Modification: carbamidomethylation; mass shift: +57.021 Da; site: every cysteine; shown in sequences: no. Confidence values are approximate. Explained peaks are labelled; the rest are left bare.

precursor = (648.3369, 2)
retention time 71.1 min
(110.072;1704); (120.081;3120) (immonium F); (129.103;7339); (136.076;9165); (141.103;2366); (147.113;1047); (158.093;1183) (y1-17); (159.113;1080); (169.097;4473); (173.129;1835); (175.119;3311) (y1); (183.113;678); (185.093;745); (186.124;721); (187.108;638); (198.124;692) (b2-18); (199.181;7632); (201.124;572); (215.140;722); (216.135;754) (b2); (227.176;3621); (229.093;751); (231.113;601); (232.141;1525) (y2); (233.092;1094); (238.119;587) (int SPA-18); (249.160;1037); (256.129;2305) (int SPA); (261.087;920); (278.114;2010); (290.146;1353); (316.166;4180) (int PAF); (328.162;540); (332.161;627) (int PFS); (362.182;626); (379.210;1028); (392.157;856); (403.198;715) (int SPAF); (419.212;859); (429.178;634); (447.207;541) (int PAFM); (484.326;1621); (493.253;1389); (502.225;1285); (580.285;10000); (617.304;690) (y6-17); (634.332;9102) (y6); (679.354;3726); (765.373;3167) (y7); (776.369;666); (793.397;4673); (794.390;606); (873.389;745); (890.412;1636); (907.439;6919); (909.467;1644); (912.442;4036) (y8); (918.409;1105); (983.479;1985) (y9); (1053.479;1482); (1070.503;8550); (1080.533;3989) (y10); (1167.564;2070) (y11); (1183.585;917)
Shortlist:
1. KSPAFMPFSAGR (confidence 0.99)
Chemical formula: C59H90N16O15S
Monoisotopic mass: 1294.6492 Da
Matched intensity: 30%
Species: Mus musculus
Measured neutral mass: 1294.659 Da
Order taken from the database: P7-A10
Another precursor seems to contribute: LLYNNVSNFGR [z=2] - b2 227.176, y3 379.210, y4 493.253, y5 580.285, y6 679.354, y7 793.397, y8 907.439, y9 1070.503, y10 1183.585

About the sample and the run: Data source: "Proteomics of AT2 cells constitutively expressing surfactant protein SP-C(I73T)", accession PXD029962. The sample was prepared from Mus musculus. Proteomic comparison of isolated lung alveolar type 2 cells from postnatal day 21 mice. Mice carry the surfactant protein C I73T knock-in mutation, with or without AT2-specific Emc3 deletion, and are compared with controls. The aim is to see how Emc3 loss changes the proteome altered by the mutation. Conditions of this sample: strain: C57BL/6J; material: isolated lung alveolar type 2 cells; genotype: wild type (WT/CreERT). Digestion was done with trypsin. Fragmentation by HCD; spectra measured on Q Exactive HF.